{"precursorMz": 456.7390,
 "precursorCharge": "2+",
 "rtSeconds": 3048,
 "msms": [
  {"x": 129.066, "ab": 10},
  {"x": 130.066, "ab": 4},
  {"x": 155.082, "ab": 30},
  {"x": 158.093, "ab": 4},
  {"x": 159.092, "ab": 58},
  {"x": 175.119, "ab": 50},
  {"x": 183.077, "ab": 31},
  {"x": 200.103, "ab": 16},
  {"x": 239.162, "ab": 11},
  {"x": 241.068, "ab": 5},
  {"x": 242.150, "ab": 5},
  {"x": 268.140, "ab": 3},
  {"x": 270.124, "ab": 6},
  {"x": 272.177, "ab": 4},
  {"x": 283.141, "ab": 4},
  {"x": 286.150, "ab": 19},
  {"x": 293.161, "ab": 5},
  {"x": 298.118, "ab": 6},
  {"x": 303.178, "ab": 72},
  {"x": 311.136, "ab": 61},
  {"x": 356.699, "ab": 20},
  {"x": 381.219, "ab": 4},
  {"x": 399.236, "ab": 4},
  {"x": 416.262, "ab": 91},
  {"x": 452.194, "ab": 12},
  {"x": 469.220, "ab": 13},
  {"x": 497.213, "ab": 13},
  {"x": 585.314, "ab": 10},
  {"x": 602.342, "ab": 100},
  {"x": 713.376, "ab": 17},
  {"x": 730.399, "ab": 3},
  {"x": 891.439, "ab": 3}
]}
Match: (-17.03)-QAQWLQR (99%)
Formula: C41H61N13O11 | Error: +2.3 ppm | Explained intensity: 87% | Protein match: Peptidoglycan-associated lipoprotein (pal, P0A3S9) | Precursor neutral mass: 911.463 Da | Stretches of unproven order: Q1-A2
Matched peaks: 155.082 [a2], 158.093 [y1-NH3], 159.092 [immonium W], 175.119 [y1], 183.077 [b2], 200.103 [internal-AQ], 242.150 [internal-LQ], 283.141 [a3], 286.150 [y2-NH3], 293.161 [y4-NH3++], 303.178 [y2], 311.136 [b3], 399.236 [y3-NH3], 416.262 [y3], 469.220 [a4], 497.213 [b4], 585.314 [y4-NH3], 602.342 [y4], 713.376 [y5-NH3], 730.399 [y5]

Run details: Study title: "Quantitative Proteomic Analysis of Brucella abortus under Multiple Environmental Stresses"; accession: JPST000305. Sample: Brucella abortus. Brucella abortus was exposed for 3 h to seven single stresses (serum, nutrient starvation, acid/heat/salt/osmotic, peroxide/nitric oxide, oxygen deficiency, iron limitation, polymyxin B) and a combined multi-stress, then compared with a control grown in tryptic soy broth. Label-free proteomics quantified the proteome changes, with two biological and two technical replicates per condition. Recorded for this sample: strain: 104-M; material: cells. Proteolysis was carried out with trypsin. Tandem mass spectra were obtained on Q Exactive.